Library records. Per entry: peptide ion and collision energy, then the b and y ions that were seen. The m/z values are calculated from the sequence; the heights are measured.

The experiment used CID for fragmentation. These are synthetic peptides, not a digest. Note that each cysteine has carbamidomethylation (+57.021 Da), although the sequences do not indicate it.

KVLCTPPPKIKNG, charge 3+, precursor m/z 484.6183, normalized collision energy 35
(171.131, 3) "b(3)(2+)"
(190.082, 4) "y(2)"
(216.134, 1) "y(4)(2+)"
(228.171, 3) "b(2)"
(280.182, 2) "y(5)(2+)"
(301.670, 3) "b(5)(2+)"
(318.177, 3) "y(3)"
(328.708, 6) "y(6)(2+)"
(341.255, 10) "b(3)"
(350.197, 7) "b(6)(2+)"
(377.235, 12) "y(7)(2+)"
(398.723, 3) "b(7)(2+)"
(425.761, 63) "y(8)(2+)"
(431.261, 13) "y(4)"
(447.249, 11) "b(8)(2+)"
(476.285, 15) "y(9)(2+)"
(501.285, 5) "b(4)"
(511.297, 3) "b(9)(2+)"
(556.300, 20) "y(10)(2+)"
(559.356, 11) "y(5)"
(567.839, 15) "b(10)(2+)"
(602.333, 33) "b(5)"
(612.842, 84) "y(11)(2+)"
(631.886, 27) "b(11)(2+)"
(656.409, 46) "y(6)"
(662.376, 100) "y(12)(2+)"
(688.908, 32) "b(12)(2+)"
(699.386, 6) "b(6)"
(753.462, 30) "y(7)"
(796.439, 1) "b(7)"
(850.515, 37) "y(8)"
(951.562, 8) "y(9)"
(1021.586, 1) "b(9)"
(1134.670, 1) "b(10)"

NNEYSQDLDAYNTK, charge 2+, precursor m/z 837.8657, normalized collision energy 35
(711.331, 50) "y(6)"
(939.442, 50) "y(8)"
(1154.532, 100) "y(10)"

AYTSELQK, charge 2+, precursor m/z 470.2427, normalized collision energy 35
(235.108, 29) "b(2)"
(336.155, 12) "b(3)"
(604.330, 18) "y(5)"
(705.378, 100) "y(6)"

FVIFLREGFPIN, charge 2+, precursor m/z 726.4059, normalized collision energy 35
(246.145, 2) "y(2)"
(247.144, 2) "b(2)"
(343.198, 41) "y(3)"
(360.228, 3) "b(3)"
(473.261, 2) "y(8)(2+)"
(481.777, 3) "b(8)(2+)"
(490.266, 20) "y(4)"
(507.297, 5) "b(4)"
(547.287, 5) "y(5)"
(555.311, 5) "b(9)(2+)"
(603.338, 9) "y(10)(2+)"
(603.837, 28) "b(10)(2+)"
(620.381, 7) "b(5)"
(652.872, 5) "y(11)(2+)"
(660.379, 31) "b(11)(2+)"
(676.330, 10) "y(6)"
(776.482, 8) "b(6)"
(832.431, 10) "y(7)"
(905.524, 5) "b(7)"
(945.515, 5) "y(8)"
(962.546, 22) "b(8)"
(1092.584, 9) "y(9)"
(1109.614, 100) "b(9)"
(1205.668, 5) "y(10)"
(1206.667, 3) "b(10)"
(1319.751, 2) "b(11)"

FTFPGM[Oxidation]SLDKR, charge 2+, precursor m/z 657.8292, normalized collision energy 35
(249.123, 5) "b(2)"
(303.214, 85) "y(2)"
(383.200, 2) "y(6)(2+)"
(396.192, 2) "b(3)"
(411.711, 4) "y(7)(2+)"
(418.241, 3) "y(3)"
(460.237, 92) "y(8)(2+)"
(493.245, 3) "b(4)"
(531.325, 6) "y(4)"
(533.771, 100) "y(9)(2+)"
(584.295, 14) "y(10)(2+)"
(618.357, 17) "y(5)"
(697.301, 2) "b(6)"
(765.392, 7) "y(6)"
(784.333, 10) "b(7)"
(822.414, 10) "y(7)"
(897.417, 3) "b(8)"
(919.467, 99) "y(8)"
(1012.444, 44) "b(9)"
(1066.535, 12) "y(9)"
(1140.539, 23) "b(10)"

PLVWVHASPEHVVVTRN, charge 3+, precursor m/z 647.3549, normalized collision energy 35
(211.144, 14) "b(2)"
(289.162, 1) "y(2)"
(310.213, 17) "b(3)"
(366.713, 2) "b(6)(2+)"
(390.210, 7) "y(3)"
(402.232, 1) "b(7)(2+)"
(412.741, 12) "y(7)(2+)"
(445.748, 2) "b(8)(2+)"
(477.262, 2) "y(8)(2+)"
(489.278, 23) "y(4)"
(494.274, 4) "b(9)(2+)"
(496.292, 15) "b(4)"
(525.788, 14) "y(9)(2+)"
(558.795, 4) "b(10)(2+)"
(569.304, 19) "y(10)(2+)"
(588.346, 67) "y(5)"
(595.360, 20) "b(5)"
(604.823, 14) "y(11)(2+)"
(627.325, 52) "b(11)(2+)"
(673.352, 79) "y(12)(2+)"
(676.859, 35) "b(12)(2+)"
(687.415, 49) "y(6)"
(722.886, 46) "y(13)(2+)"
(726.393, 24) "b(13)(2+)"
(732.419, 12) "b(6)"
(775.928, 12) "b(14)(2+)"
(803.456, 15) "b(7)"
(815.926, 100) "y(14)(2+)"
(824.474, 7) "y(7)"
(826.451, 2) "b(15)(2+)"
(865.460, 87) "y(15)(2+)"
(890.488, 17) "b(8)"
(904.502, 13) "b(16)(2+)"
(922.002, 15) "y(16)(2+)"
(953.516, 2) "y(8)"
(1050.569, 13) "y(9)"
(1116.584, 11) "b(10)"
(1137.601, 8) "y(10)"
(1208.638, 4) "y(11)"

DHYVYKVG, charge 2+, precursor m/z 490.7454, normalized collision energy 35
(175.108, 17) "y(2)"
(253.093, 100) "b(2)"
(303.203, 9) "y(3)"
(403.695, 3) "b(6)(2+)"
(416.156, 50) "b(3)"
(433.232, 53) "y(7)(2+)"
(453.229, 89) "b(7)(2+)"
(466.266, 26) "y(4)"
(515.225, 23) "b(4)"
(565.334, 39) "y(5)"
(678.288, 26) "b(5)"
(728.398, 86) "y(6)"
(806.383, 29) "b(6)"

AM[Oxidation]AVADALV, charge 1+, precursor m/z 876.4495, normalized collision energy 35
(389.185, 2) "b(4)"
(460.222, 4) "b(5)"
(488.271, 1) "y(5)"
(575.249, 5) "b(6)"
(587.340, 2) "y(6)"
(646.286, 20) "b(7)"
(658.377, 2) "y(7)"
(759.371, 100) "b(8)"

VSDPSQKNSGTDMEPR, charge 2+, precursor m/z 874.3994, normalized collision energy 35
(272.172, 10) "y(2)"
(401.214, 1) "y(3)"
(486.219, 6) "b(5)"
(532.255, 17) "y(4)"
(614.278, 3) "b(6)"
(631.793, 2) "y(11)(2+)"
(647.282, 3) "y(5)"
(675.309, 3) "y(12)(2+)"
(723.836, 100) "y(13)(2+)"
(742.373, 3) "b(7)"
(748.329, 1) "y(6)"
(781.349, 7) "y(14)(2+)"
(787.344, 1) "b(15)(2+)"
(805.351, 4) "y(7)"
(824.865, 7) "y(15)(2+)"
(856.416, 31) "b(8)"
(892.383, 7) "y(8)"
(1006.426, 20) "y(9)"
(1134.521, 9) "y(10)"
(1216.544, 15) "b(12)"
(1262.579, 10) "y(11)"
(1347.584, 1) "b(13)"
(1446.664, 2) "y(13)"
(1476.627, 9) "b(14)"

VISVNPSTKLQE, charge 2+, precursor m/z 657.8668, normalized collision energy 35
(213.160, 5) "b(2)"
(276.119, 6) "y(2)"
(300.192, 6) "b(3)"
(353.193, 3) "y(6)(2+)"
(389.203, 2) "y(3)"
(399.260, 5) "b(4)"
(401.719, 6) "y(7)(2+)"
(458.740, 5) "y(8)(2+)"
(463.769, 6) "b(9)(2+)"
(508.275, 5) "y(9)(2+)"
(513.303, 21) "b(5)"
(517.298, 4) "y(4)"
(520.311, 14) "b(10)(2+)"
(551.791, 10) "y(10)(2+)"
(584.340, 100) "b(11)(2+)"
(608.333, 5) "y(11)(2+)"
(610.356, 3) "b(6)"
(618.346, 4) "y(5)"
(697.388, 2) "b(7)"
(705.378, 2) "y(6)"
(798.436, 2) "b(8)"
(802.430, 45) "y(7)"
(916.473, 29) "y(8)"
(926.531, 9) "b(9)"
(1015.542, 4) "y(9)"
(1039.615, 30) "b(10)"
(1102.574, 14) "y(10)"
(1167.673, 8) "b(11)"

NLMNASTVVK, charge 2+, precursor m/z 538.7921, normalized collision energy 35
(228.134, 23) "b(2)"
(246.181, 2) "y(2)"
(345.250, 1) "y(3)"
(359.175, 18) "b(3)"
(359.708, 2) "y(7)(2+)"
(425.229, 3) "y(8)(2+)"
(446.297, 5) "y(4)"
(473.218, 6) "b(4)"
(481.771, 6) "y(9)(2+)"
(533.329, 7) "y(5)"
(604.366, 9) "y(6)"
(631.287, 2) "b(6)"
(718.409, 46) "y(7)"
(831.403, 2) "b(8)"
(849.450, 100) "y(8)"
(930.471, 7) "b(9)"

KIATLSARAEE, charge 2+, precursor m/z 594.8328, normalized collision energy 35
(242.186, 6) "b(2)"
(313.223, 5) "b(3)"
(348.140, 1) "y(3)"
(414.271, 4) "b(4)"
(421.266, 4) "b(8)(2+)"
(456.785, 3) "b(9)(2+)"
(504.241, 7) "y(4)"
(521.306, 31) "b(10)(2+)"
(527.355, 16) "b(5)"
(530.785, 12) "y(10)(2+)"
(575.278, 13) "y(5)"
(614.387, 4) "b(6)"
(662.310, 49) "y(6)"
(685.424, 2) "b(7)"
(775.394, 28) "y(7)"
(841.525, 3) "b(8)"
(876.442, 35) "y(8)"
(912.562, 2) "b(9)"
(947.479, 100) "y(9)"
(1041.605, 3) "b(10)"
(1060.563, 50) "y(10)"

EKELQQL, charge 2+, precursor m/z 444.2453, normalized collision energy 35
(132.102, 33) "y(1)"
(260.160, 100) "y(2)"
(314.669, 11) "b(5)(2+)"
(378.698, 89) "b(6)(2+)"
(379.724, 17) "y(6)(2+)"
(387.187, 39) "b(3)"
(388.219, 67) "y(3)"
(500.271, 17) "b(4)"
(501.303, 17) "y(4)"
(628.330, 33) "b(5)"
(630.346, 56) "y(5)"
(756.389, 61) "b(6)"

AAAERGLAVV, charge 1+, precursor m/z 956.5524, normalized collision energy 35
(343.161, 2) "b(4)"
(499.262, 20) "b(5)"
(556.284, 7) "b(6)"
(614.398, 56) "y(6)"
(669.368, 4) "b(7)"
(740.405, 22) "b(8)"
(743.441, 2) "y(7)"
(814.478, 5) "y(8)"
(839.473, 100) "b(9)"
(885.515, 4) "y(9)"